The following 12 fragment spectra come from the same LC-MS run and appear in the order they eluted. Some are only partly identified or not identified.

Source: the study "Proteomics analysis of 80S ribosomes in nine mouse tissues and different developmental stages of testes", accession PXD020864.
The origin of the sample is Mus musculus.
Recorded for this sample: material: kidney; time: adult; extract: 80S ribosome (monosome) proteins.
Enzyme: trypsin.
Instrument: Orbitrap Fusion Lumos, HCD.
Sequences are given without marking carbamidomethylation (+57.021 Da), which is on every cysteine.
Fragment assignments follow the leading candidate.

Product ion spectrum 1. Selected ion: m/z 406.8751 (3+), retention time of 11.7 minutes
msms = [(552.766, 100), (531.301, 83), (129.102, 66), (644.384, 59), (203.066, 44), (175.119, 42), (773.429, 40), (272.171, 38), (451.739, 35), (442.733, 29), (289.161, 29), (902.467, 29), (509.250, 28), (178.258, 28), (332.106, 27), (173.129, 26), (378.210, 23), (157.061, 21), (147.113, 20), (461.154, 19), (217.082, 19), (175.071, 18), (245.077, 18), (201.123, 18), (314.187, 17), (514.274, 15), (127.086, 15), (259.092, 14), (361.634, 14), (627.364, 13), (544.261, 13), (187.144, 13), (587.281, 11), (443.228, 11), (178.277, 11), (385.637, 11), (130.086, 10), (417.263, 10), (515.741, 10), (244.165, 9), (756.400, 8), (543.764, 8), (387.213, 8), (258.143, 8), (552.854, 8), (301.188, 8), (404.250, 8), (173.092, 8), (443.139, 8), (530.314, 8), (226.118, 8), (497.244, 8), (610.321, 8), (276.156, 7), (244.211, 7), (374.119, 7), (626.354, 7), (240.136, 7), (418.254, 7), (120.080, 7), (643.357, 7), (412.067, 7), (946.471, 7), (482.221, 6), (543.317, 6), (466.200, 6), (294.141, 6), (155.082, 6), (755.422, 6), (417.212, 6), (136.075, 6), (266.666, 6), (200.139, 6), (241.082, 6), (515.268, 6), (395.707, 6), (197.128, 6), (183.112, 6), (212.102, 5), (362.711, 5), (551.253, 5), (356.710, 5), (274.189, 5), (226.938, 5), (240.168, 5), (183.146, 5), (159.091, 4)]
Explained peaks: 175.119 is y1 +R, 289.161 is y2 +N, 417.263 is y3 +K, 531.301 is y4 +N, 644.384 is y5 +I, 773.429 is y6 +E, 387.213 is y6(2+), 902.467 is y7 +E, 451.739 is y7(2+), 509.250 is y8(2+) +D, 552.766 is y9(2+) +S, 201.123 is b2 +IS, 514.274 is y4-NH3, 627.364 is y5-NH3, 314.187 is y5-NH3(2+), 755.422 is y6-H2O, 756.400 is y6-NH3, 378.210 is y6-H2O(2+), 442.733 is y7-H2O(2+), 443.228 is y7-NH3(2+), 543.764 is y9-H2O(2+), 544.261 is y9-NH3(2+), 183.112 is b2-H2O, 173.129 is a2, 175.071 is SD-CO internal, 203.066 is SD internal, 217.082 is DE-CO internal, 241.082 is EE-H2O internal, 245.077 is DE internal, 259.092 is EE internal, 332.106 is SDE internal, 374.119 is DEE internal, 461.154 is SDEE internal
Peptide matches:
1) ISDEEINKNR picked at isotope +1	0.99
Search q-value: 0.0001 | Protein: Solute carrier family 12 member 3 (Slc12a3, P59158) | Organism: Mus musculus

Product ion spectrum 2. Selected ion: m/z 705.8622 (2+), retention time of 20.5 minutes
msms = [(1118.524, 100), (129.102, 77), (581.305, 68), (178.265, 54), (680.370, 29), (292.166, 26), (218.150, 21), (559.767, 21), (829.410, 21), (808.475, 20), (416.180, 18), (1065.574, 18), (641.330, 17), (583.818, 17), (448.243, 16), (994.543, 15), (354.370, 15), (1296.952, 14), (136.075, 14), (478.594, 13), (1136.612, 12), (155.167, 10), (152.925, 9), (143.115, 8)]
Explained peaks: 218.150 is y2 +AK, 581.305 is y5 +PEH, 680.370 is y6 +V, 808.475 is y7 +K, 994.543 is y8 +W, 1065.574 is y9 +A, 583.818 is y10(2+) +T, 641.330 is y11(2+) +D, 416.180 is b5, 829.410 is b8 +WKV, 129.102 is y1-H2O
Peptide matches:
1) GADTAWKVPEHAK picked at isotope +1	0.99
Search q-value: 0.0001 | Protein: Large ribosomal subunit protein mL62 (Mrpl58, Q8R035) | Organism: Mus musculus

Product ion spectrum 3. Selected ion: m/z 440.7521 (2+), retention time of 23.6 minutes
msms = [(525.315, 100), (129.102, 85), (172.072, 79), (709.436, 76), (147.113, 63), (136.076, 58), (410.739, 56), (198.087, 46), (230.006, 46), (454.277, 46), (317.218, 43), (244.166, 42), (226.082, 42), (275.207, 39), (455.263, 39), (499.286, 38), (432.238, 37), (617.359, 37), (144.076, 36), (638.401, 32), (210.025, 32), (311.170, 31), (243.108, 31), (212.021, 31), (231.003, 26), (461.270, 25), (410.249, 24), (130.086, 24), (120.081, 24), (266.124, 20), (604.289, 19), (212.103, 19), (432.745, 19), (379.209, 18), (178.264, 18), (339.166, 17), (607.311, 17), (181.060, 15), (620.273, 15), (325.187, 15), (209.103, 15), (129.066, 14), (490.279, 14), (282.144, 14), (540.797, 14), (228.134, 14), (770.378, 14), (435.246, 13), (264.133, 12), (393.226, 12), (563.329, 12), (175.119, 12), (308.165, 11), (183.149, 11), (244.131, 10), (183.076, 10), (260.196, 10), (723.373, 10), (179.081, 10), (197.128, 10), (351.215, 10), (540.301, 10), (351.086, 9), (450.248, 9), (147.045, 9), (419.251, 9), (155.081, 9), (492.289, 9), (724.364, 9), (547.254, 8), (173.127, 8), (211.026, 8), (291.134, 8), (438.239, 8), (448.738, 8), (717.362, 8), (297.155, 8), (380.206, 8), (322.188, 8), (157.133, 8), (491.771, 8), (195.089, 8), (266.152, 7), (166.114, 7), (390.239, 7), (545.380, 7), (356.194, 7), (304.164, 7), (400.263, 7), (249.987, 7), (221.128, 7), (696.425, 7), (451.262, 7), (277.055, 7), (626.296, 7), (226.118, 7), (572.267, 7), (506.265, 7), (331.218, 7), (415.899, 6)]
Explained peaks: 147.113 is y1 +K, 260.196 is y2 +L, 317.218 is y3 +G, 454.277 is y4 +H, 525.315 is y5 +A, 638.401 is y6 +L, 709.436 is y7 +A, 172.072 is b1 +[Carbamyl]-Q, 243.108 is b2 +A, 356.194 is b3 +L, 129.102 is y1-H2O, 130.086 is y1-NH3, 226.082 is b2-NH3, 339.166 is b3-NH3, 604.289 is b6-NH3, 717.362 is b7-NH3, 144.076 is a1, 432.238 is precursor-NH3(2+), 266.124 is AHG internal, 322.188 is LAH internal, 379.209 is LAHG internal, 393.226 is ALAH internal
Peptide matches:
1) [Carbamyl]-QALAHGLK	0.85
Mass error: -3.4 ppm | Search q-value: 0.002 | Protein: Aconitate hydratase, mitochondrial (Aco2, Q99KI0) | Organism: Mus musculus

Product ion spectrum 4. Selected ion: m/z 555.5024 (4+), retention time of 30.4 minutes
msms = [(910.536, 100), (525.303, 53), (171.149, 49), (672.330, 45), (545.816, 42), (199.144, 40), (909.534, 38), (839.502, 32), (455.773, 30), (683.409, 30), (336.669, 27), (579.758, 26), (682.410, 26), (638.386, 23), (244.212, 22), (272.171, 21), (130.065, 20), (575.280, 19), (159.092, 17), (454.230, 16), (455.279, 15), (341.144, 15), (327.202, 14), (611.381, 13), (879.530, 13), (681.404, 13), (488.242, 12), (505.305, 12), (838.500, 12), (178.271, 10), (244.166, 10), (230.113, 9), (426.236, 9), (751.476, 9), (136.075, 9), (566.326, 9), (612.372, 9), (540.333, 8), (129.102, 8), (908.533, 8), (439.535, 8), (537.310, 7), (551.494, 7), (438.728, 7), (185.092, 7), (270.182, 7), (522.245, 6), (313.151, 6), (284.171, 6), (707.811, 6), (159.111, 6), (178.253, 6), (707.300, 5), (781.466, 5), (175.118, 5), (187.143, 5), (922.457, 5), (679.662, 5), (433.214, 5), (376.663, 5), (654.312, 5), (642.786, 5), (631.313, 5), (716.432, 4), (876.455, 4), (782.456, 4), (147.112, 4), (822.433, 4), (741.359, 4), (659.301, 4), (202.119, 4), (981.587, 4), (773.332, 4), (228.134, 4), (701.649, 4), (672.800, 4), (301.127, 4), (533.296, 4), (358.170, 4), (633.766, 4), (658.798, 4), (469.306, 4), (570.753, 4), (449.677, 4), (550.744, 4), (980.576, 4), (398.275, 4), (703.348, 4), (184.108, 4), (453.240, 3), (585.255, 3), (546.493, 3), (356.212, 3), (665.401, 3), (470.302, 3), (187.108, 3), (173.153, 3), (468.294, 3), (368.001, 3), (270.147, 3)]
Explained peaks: 175.118 is y1 +R, 272.171 is y2 +P, 488.242 is y4 +SE, 575.280 is y5 +S, 672.330 is y6 +P, 336.669 is y6(2+), 301.127 is b2 +HY, 631.313 is b5 +KTT, 522.245 is b9(2+), 579.758 is b10(2+) +D, 672.800 is b11(2+) +W, 773.332 is b13(2+) +SN, 654.312 is y6-H2O, 570.753 is b10-H2O(2+), 707.300 is b12-H2O(2+), 707.811 is b12-NH3(2+), 550.744 is precursor-NH3(4+), 136.075 is imm Y, 159.092 is imm W
Peptide matches:
1) HYKTTPEADDWSNPSSEPR picked at isotope +2	0.99
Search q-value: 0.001 | Protein: [Pyruvate dehydrogenase (acetyl-transferring)] kinase isozyme 3, mitochondrial (Pdk3, Q922H2) | Organism: Mus musculus

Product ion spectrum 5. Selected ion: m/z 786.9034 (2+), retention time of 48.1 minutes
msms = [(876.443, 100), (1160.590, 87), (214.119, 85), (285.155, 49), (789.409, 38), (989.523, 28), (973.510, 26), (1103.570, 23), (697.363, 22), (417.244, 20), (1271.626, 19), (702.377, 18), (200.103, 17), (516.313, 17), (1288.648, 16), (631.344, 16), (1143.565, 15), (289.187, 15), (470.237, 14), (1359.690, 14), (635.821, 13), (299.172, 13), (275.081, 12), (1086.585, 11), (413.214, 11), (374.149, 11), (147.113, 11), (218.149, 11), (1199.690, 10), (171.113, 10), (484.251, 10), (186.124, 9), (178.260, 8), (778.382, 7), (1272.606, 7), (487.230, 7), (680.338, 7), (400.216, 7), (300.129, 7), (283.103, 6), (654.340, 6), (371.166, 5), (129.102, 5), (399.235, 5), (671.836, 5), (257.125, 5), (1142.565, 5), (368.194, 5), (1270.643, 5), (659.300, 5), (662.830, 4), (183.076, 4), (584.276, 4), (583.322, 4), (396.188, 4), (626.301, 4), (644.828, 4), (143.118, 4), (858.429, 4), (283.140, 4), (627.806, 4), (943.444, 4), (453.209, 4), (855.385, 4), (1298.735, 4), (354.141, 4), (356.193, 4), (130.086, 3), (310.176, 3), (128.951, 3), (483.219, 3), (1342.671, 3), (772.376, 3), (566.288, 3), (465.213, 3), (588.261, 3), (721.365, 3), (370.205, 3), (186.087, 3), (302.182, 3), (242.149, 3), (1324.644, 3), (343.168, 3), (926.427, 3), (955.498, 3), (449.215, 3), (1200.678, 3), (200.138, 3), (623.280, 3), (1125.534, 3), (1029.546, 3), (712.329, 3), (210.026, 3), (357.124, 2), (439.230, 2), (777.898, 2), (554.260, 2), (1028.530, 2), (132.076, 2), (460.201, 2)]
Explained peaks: 147.113 is y1 +K, 218.149 is y2 +A, 289.187 is y3 +A, 417.244 is y4 +Q, 516.313 is y5 +V, 631.344 is y6 +D, 702.377 is y7 +A, 789.409 is y8 +S, 876.443 is y9 +S, 989.523 is y10 +L, 1103.570 is y11 +N, 1160.590 is y12 +G, 1288.648 is y13 +Q, 644.828 is y13(2+), 1359.690 is y14 +A, 214.119 is b2 +[Carbamyl]-AV, 285.155 is b3 +A, 413.214 is b4 +Q, 470.237 is b5 +G, 584.276 is b6 +N, 697.363 is b7 +L, 129.102 is y1-H2O, 130.086 is y1-NH3, 200.138 is y2-H2O, 399.235 is y4-H2O, 400.216 is y4-NH3, 772.376 is y8-NH3, 858.429 is y9-H2O, 1143.565 is y12-NH3, 1270.643 is y13-H2O, 1271.626 is y13-NH3, 635.821 is y13-H2O(2+), 671.836 is y14-NH3(2+), 721.365 is y15-NH3(2+), 396.188 is b4-NH3, 453.209 is b5-NH3, 186.124 is a2, 777.898 is precursor-H2O(2+), 778.382 is precursor-NH3(2+), 143.118 is VA-CO internal, 171.113 is VA internal, 186.087 is QG internal, 200.103 is AQ internal, 257.125 is AQG internal, 299.172 is VAQ internal, 300.129 is QGN internal, 356.193 is VAQG internal, 370.205 is VQAA internal, 371.166 is AQGN internal
Peptide matches:
1) [Carbamyl]-AVAQGNLSSADVQAAK	0.75

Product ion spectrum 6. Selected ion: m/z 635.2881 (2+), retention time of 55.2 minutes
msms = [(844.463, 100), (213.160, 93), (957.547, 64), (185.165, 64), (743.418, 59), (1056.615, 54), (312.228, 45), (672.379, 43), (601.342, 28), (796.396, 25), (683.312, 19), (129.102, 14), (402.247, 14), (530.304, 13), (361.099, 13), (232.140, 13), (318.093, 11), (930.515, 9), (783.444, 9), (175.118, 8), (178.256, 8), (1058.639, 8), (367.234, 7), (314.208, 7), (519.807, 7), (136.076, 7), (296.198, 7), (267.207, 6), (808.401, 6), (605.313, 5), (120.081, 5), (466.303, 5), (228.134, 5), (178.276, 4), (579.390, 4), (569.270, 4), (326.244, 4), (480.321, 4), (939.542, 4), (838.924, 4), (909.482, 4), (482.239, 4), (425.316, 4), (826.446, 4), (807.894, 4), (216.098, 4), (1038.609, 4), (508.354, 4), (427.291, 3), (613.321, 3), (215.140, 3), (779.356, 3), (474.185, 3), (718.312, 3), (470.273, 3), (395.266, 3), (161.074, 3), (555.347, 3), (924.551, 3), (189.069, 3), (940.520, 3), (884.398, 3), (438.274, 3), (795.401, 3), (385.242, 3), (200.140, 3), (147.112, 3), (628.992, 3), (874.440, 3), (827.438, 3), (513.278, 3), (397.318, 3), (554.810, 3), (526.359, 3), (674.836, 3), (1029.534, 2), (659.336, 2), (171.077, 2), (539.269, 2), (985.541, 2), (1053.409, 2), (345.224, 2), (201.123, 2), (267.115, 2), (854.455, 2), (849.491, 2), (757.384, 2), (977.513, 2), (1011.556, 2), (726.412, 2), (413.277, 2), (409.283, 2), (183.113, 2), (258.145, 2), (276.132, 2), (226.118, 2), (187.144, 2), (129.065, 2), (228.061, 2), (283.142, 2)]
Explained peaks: 175.118 is y1 +R, 482.239 is y4 +SGY, 569.270 is y5 +S, 683.312 is y6 +N, 796.396 is y7 +I, 909.482 is y8 +I, 361.099 is b3 +[Carbamyl]-SDD, 474.185 is b4 +I, 276.132 is y5-H2O(2+), 228.061 is b2-H2O, 136.076 is imm Y
Peptide matches:
1) [Carbamyl]-SDDIINSSGYR	0.40

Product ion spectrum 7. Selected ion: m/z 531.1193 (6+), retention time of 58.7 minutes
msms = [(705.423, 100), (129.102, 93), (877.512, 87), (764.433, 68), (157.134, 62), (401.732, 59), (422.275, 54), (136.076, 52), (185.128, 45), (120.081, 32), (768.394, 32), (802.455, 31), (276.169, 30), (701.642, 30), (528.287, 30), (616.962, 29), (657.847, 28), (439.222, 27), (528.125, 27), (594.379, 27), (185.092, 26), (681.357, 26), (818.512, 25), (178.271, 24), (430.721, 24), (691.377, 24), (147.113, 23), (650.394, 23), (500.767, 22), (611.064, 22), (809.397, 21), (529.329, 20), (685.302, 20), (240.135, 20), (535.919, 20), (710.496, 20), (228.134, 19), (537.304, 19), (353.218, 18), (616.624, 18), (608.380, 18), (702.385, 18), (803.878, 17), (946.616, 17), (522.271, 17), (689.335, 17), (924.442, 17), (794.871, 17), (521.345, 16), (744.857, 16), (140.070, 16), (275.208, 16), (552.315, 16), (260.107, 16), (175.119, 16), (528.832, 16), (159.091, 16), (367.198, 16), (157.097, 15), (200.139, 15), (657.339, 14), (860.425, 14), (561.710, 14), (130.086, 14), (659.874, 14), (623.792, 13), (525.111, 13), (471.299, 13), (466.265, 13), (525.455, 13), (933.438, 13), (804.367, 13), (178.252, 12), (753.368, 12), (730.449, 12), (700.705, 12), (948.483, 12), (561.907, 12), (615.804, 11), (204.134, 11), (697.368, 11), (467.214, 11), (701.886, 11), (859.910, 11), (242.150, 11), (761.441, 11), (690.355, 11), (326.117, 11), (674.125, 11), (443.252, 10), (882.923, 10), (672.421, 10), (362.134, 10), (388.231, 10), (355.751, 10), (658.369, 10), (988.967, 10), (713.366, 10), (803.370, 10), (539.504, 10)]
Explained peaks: 147.113 is y1 +K, 275.208 is y2 +K, 422.275 is y3 +F, 521.345 is y4 +V, 608.380 is y5 +S, 705.423 is y6 +P, 353.218 is y6(2+), 818.512 is y7 +L, 946.616 is y8 +K, 594.379 is y10(2+) +LQ, 933.438 is b16(2+), 129.102 is y1-H2O, 130.086 is y1-NH3, 528.832 is y9-H2O(2+), 529.329 is y9-NH3(2+), 685.302 is b6-H2O, 803.370 is b14-H2O(2+), 859.910 is b15-H2O(2+), 924.442 is b16-H2O(2+), 988.967 is b17-NH3(2+), 120.081 is imm F, 803.878 is b14-H2O(2+) isotope
Peptide matches:
1) QTMQVDEHARPQTTLEQLQKLPSVFKK picked at isotope +1	0.85
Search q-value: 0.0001 | Protein: 3-ketoacyl-CoA thiolase, mitochondrial (Acaa2, Q8BWT1) | Organism: Mus musculus

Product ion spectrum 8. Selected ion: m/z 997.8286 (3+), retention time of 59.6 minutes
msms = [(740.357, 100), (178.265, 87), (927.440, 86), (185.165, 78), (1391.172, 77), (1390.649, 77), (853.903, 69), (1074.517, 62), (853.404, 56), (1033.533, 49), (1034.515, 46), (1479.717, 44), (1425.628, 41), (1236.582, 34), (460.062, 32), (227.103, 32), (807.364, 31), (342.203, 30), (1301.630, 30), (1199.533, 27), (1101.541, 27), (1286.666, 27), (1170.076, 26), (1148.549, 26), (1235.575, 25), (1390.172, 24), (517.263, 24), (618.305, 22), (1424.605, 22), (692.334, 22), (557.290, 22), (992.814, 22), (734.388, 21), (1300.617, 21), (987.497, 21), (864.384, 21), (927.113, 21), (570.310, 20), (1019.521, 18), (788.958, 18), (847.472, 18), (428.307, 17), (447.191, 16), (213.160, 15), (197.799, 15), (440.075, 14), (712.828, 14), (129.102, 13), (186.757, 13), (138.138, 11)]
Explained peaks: 734.388 is y6, 847.472 is y7 +I, 1033.533 is y9 +GE, 517.263 is y9(2+), 1148.549 is y10 +N[Deamidated], 1235.575 is y11 +S, 618.305 is y11(2+), 1479.717 is y13 +PF, 740.357 is y13(2+), 853.404 is y15(2+) +PE, 1390.172 is y25(2+), 927.113 is y25(3+), 213.160 is b2 +VI, 1019.521 is b9, 1286.666 is b12 +GPL, 185.165 is a2, 447.191 is PFSN[Deamidated] internal, 692.334 is PSQEHL internal, 853.903 is y15(2+) isotope, 1236.582 is y11 isotope
Peptide matches:
1) VIPSQEHLDGPLPEPFSN[Deamidated]GEIQKESSR	0.90
Mass error: +0.6 ppm | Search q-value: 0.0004 | Protein: Na(+)/H(+) exchange regulatory cofactor NHE-RF1 (Nherf1, P70441) | Organism: Mus musculus

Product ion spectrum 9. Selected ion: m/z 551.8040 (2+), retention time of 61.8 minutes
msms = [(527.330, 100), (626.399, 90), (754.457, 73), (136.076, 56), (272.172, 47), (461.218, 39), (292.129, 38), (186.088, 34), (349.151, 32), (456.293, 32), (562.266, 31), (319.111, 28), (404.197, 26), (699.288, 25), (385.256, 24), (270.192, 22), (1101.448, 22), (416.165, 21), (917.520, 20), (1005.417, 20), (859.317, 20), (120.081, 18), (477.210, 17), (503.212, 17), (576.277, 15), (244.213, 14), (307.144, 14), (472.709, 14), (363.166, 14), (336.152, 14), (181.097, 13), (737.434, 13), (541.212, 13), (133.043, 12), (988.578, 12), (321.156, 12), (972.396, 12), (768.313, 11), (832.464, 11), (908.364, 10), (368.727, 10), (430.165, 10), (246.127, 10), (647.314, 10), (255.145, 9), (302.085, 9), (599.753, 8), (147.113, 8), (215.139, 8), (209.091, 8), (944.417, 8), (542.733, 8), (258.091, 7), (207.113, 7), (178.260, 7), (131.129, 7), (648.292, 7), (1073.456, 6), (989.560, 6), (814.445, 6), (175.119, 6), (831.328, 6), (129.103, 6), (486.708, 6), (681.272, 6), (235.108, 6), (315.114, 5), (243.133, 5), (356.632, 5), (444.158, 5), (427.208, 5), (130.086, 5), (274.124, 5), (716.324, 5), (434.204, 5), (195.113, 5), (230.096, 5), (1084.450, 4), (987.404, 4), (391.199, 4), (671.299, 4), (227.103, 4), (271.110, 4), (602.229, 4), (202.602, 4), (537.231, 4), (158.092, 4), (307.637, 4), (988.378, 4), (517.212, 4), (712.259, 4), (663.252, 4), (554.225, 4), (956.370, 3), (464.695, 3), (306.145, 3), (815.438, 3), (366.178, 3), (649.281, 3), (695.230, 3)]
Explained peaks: 175.119 is y1 +R, 272.172 is y2 +P, 385.256 is y3 +L, 456.293 is y4 +A, 527.330 is y5 +A, 626.399 is y6 +V, 754.457 is y7 +Q, 917.520 is y8 +Y, 186.088 is b2 +[Carbamyl]-AA, 349.151 is b3 +Y, 477.210 is b4 +Q, 576.277 is b5 +V, 647.314 is b6 +A, 255.145 is y2-NH3, 737.434 is y7-NH3, 158.092 is a2, 321.156 is a3, 207.113 is AY-CO internal, 235.108 is AY internal, 292.129 is YQ internal, 363.166 is AYQ internal, 391.199 is YQV internal, 136.076 is imm Y
Peptide matches:
1) [Carbamyl]-AAYQVAALPR	0.90
Mass error: +0.3 ppm | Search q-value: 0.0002 | Protein: 2-iminobutanoate/2-iminopropanoate deaminase (Rida, P52760) | Organism: Mus musculus

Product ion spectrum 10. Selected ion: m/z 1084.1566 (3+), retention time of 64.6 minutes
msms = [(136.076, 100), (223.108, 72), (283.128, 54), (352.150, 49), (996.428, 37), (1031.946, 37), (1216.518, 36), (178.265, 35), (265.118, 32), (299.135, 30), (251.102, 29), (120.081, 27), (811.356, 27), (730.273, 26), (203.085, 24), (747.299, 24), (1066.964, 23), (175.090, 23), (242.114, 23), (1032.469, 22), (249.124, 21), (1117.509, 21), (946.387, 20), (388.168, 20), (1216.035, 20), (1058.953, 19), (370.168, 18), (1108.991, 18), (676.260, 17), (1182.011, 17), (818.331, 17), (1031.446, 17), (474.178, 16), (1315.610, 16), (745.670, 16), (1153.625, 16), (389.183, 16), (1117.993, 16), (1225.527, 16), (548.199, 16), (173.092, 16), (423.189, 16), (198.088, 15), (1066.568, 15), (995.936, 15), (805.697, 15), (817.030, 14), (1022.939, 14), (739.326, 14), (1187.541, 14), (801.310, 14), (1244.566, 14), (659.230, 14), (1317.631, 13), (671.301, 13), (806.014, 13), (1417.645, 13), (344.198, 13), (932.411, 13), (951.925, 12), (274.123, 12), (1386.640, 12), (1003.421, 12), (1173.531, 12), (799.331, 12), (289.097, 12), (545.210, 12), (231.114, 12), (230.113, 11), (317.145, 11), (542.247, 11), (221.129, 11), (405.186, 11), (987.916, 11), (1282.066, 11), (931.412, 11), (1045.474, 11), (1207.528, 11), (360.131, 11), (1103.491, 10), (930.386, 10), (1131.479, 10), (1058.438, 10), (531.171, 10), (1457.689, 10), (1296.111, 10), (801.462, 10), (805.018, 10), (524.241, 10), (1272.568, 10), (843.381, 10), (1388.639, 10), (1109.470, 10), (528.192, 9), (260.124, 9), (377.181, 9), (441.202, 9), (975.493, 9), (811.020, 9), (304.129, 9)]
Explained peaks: 283.128 is y2 +YT, 370.168 is y3 +S, 441.202 is y4 +A, 542.247 is y5 +T, 203.085 is b2 +AM, 274.123 is b3 +A, 388.168 is b4 +N, 548.199 is b5 +C, 676.260 is b6 +Q, 747.299 is b7 +A, 818.331 is b8 +A, 946.387 is b9 +Q, 1003.421 is b10 +G, 1131.479 is b11 +Q, 995.936 is b20(2+), 1031.446 is b21(2+) +A, 1066.964 is b22(2+) +A, 1117.509 is b23(2+) +T, 265.118 is y2-H2O, 352.150 is y3-H2O, 423.189 is y4-H2O, 524.241 is y5-H2O, 671.301 is y6-H2O, 1457.689 is y15-H2O, 531.171 is b5-NH3, 659.230 is b6-NH3, 730.273 is b7-NH3, 801.310 is b8-NH3, 1022.939 is b21-NH3(2+), 1058.438 is b22-NH3(2+), 1108.991 is b23-NH3(2+), 1216.035 is b25-H2O(2+), 1216.518 is b25-NH3(2+), 1272.568 is b26-H2O(2+), 175.090 is a2, 173.092 is AT internal, 221.129 is FT-CO internal, 223.108 is SY-CO internal, 230.113 is TQ internal, 231.114 is FT-H2O internal, 242.114 is TAS-H2O internal, 249.124 is FT internal, 251.102 is SY internal, 260.124 is TAS internal, 289.097 is CQ internal, 299.135 is TQS-H2O internal, 317.145 is TQS internal, 474.178 is ANCQ internal, 120.081 is imm F, 136.076 is imm Y, 1031.946 is b21(2+) isotope
Peptide matches:
1) AMANCQAAQGQYVHTGSSGAAATQSLFTASYT	0.99
Mass error: +0.8 ppm | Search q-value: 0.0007 | Protein: Fructose-bisphosphate aldolase B (Aldob, Q91Y97) | Organism: Mus musculus

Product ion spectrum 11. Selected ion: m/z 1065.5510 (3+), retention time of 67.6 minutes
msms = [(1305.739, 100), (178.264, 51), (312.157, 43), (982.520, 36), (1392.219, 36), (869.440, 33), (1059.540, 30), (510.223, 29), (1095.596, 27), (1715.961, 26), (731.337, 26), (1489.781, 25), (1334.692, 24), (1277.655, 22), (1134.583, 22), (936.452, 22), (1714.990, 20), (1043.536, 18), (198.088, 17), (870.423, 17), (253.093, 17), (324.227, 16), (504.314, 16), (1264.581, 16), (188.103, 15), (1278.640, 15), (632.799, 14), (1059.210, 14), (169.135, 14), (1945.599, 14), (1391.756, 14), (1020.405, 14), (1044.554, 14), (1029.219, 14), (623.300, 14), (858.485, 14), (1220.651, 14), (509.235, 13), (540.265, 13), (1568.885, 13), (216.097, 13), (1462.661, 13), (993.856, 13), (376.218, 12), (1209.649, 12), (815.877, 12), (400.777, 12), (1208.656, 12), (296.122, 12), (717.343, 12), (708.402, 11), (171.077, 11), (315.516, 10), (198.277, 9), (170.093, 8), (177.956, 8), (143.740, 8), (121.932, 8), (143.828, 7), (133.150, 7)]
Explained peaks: 376.218 is y4, 504.314 is y5 +K, 869.440 is y8 +SYD, 982.520 is y9 +I, 1095.596 is y10 +L, 1305.739 is y12 +PL, 1715.961 is y16, 858.485 is y16(2+), 1134.583 is y21(2+), 1220.651 is y23(2+) +TA, 1334.692 is y25(2+) +ID, 1392.219 is y26(2+) +D, 216.097 is b2 +QS, 198.088 is b2-H2O, 296.122 is b3-NH3, 509.235 is b5-H2O, 510.223 is b5-NH3, 623.300 is b6-NH3, 1462.661 is b14-NH3, 731.337 is b14-H2O(2+), 815.877 is b16-NH3(2+), 936.452 is b18-H2O(2+), 188.103 is a2, 1059.540 is precursor-H2O(3+), 253.093 is HD internal, 312.157 is PVD internal, 324.227 is PLL internal, 540.265 is PVDID internal
Peptide matches:
1) QSPVDIDTATAQHDPALQ[Deamidated]PLLISYDKAASK	0.55
2) QSPVDIDTATAQHDPALQPLLISYDKAASK picked at isotope +1	0.30

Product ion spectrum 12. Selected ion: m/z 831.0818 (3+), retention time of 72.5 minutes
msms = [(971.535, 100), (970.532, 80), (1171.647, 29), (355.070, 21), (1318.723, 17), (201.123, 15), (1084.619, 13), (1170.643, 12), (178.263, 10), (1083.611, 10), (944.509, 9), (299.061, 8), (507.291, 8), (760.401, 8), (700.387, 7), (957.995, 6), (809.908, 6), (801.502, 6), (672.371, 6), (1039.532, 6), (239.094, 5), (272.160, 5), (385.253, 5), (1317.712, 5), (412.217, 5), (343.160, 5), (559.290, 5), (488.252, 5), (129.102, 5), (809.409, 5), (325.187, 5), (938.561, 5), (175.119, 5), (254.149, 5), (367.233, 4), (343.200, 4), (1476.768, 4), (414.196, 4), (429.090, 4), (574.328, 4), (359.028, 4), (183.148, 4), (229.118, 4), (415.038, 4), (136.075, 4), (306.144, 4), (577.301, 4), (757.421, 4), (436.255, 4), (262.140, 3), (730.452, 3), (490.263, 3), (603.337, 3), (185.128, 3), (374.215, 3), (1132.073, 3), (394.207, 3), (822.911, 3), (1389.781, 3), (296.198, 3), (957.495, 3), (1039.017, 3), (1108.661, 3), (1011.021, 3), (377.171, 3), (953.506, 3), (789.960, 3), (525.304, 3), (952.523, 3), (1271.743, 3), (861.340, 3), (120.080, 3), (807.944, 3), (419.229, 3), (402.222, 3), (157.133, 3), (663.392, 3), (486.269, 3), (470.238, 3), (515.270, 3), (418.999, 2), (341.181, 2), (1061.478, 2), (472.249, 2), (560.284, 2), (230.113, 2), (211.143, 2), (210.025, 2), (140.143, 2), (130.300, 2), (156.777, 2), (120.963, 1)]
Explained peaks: 262.140 is y2 +DK, 377.171 is y3 +D, 603.337 is y5 +II, 700.387 is y6 +P, 944.509 is y8 +PF, 957.995 is y17(2+), 1039.532 is y18(2+) +Y, 1132.073 is y20(2+) +NA, 229.118 is b2 +DI, 343.160 is b3 +N, 414.196 is b4 +A, 129.102 is y1-H2O, 472.249 is y4-H2O, 861.340 is b8-NH3, 201.123 is a2, 120.080 is imm F, 136.075 is imm Y
Peptide matches:
1) DINAYN[Deamidated]GETPTEKLPFPIIDDK	0.35
2) DINAYNGETPTEKLPFPIIDDK picked at isotope +1	0.05